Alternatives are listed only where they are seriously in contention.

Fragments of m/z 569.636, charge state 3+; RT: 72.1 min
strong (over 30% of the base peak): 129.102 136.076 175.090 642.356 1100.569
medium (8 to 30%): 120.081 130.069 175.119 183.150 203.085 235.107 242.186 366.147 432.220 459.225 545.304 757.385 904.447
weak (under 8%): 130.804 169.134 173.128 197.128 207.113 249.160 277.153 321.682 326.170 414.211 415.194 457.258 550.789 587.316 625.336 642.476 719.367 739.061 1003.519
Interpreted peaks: {"immonium F": 120.081, "immonium Y": 136.076, "int. PV-CO": 169.134, "a2": 175.090, "y1": 175.119, "int. PV": 197.128, "b2": 203.085, "int. AY-CO": 207.113, "int. AY": 235.107, "int. LK": 242.186, "int. YL-CO": 249.160, "int. YL": 277.153, "y5^2": 321.682, "int. DPI": 326.170, "b3": 366.147, "y3-H2O": 414.211, "y3-NH3": 415.194, "y3": 432.220, "int. PVFD": 459.225, "y4": 545.304, "y9^2": 550.789, "y5-NH3": 625.336, "y5": 642.356, "y6": 757.385, "y7": 904.447, "y8": 1003.519, "y9": 1100.569}
Possible peptides:
* MAYLKPVFDPIQER 99%
Mods: none
Chemical formula: C79H123N19O21S
Bonds covered: 10 of 13
Precursor neutral mass: 1705.886 Da

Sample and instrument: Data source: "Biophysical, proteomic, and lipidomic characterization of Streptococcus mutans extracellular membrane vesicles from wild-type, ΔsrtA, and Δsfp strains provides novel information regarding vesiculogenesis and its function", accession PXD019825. organism=Streptococcus mutans serotype C. Experimental condition: material: cytoplasmic membrane; medium: Terleckyj defined medium; genotype: sfp deletion. Protease used: trypsin. The instrument used was Q Exactive HF.